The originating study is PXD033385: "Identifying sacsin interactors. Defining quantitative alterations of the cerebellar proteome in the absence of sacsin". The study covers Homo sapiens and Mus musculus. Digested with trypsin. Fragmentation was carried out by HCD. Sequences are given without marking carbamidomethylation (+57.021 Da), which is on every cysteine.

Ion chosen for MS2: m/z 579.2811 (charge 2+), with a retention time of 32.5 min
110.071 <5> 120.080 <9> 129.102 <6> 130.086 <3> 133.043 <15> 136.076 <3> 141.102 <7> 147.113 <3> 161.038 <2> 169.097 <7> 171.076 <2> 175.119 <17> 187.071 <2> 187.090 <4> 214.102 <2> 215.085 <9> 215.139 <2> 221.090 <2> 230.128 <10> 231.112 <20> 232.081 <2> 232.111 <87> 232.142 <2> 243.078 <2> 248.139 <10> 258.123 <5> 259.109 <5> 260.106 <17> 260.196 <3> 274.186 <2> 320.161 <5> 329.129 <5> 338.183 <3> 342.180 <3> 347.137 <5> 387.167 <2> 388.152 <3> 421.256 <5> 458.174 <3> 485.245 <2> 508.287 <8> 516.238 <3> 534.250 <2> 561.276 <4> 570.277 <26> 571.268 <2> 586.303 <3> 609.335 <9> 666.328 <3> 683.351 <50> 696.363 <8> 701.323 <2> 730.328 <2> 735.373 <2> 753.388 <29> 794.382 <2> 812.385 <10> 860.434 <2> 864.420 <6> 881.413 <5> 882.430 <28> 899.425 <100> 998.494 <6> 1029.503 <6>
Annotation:
- 175.119: y1 +R
- 274.186: y2 +V
- 421.256: y3 +F
- 508.287: y4 +S
- 609.335: y5 +T
- 696.363: y6 +S
- 753.388: y7 +G
- 882.430: y8 +E
- 1029.503: y9 +F
- 735.373: y7-H2O
- 864.420: y8-H2O
- 258.123: b2-H2O
- 259.109: b2-NH3
- 387.167: b3-H2O
- 388.152: b3-NH3
- 248.139: a2
- 570.277: parent-H2O^2+
- 120.080: imm(F)
Candidate sequences:
1. QFEGSTSFVR [firm, 99%]
Modified residues: none
Formula: C51H76N14O17
Intensity explained: 29%
Cleavages seen: 9 of 9
Order not shown by the fragments: none
Further peaks fit a co-eluting peptide: CVSEPTFYR (2+), giving b2 260.106, y2 338.183, b3 347.137, y5 683.351, y7 899.425, y8 998.494